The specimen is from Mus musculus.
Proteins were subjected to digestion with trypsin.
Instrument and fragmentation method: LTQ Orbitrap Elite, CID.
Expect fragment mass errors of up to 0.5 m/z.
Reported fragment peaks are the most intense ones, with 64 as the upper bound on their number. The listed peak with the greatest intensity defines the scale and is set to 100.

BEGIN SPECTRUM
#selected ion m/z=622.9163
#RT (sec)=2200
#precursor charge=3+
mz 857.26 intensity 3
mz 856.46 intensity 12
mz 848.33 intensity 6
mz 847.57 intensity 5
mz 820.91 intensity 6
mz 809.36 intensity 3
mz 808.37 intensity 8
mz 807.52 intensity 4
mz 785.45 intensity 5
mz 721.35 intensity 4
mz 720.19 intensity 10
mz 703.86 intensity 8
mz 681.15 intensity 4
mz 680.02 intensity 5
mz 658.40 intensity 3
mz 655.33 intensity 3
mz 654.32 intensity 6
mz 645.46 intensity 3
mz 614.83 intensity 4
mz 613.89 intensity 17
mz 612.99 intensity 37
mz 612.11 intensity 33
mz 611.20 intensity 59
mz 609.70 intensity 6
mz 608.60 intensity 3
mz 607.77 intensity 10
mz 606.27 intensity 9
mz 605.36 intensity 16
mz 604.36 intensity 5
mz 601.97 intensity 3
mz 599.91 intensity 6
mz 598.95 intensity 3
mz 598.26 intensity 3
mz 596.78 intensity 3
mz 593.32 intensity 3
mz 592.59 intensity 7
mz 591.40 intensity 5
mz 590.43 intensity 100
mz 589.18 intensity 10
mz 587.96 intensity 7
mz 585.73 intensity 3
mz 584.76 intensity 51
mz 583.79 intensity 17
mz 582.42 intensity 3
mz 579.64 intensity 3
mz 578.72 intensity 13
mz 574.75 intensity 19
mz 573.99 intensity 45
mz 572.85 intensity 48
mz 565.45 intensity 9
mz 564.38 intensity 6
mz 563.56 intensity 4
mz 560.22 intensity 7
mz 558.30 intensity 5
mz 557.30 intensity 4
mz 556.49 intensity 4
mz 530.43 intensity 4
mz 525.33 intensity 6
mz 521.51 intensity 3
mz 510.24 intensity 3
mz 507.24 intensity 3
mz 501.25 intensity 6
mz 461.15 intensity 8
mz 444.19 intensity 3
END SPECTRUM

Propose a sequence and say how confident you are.
1. NHRESNS[+79.9663]NQC[+57.0215]VYAAH (95%)

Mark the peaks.
y5 at 560.22 | y6 at 720.19 | y7 at 848.33 | b14^2 at 856.46 | b10-H3PO4^2 at 605.36 | y9^2 or b9-H2O^2 at 565.45 | parent-H3PO4^3 at 590.43 | y6 iso1 at 721.35

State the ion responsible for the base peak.
Peak at m/z 590.43, assigned parent-H3PO4^3: the whole peptide after loss of phosphoric acid.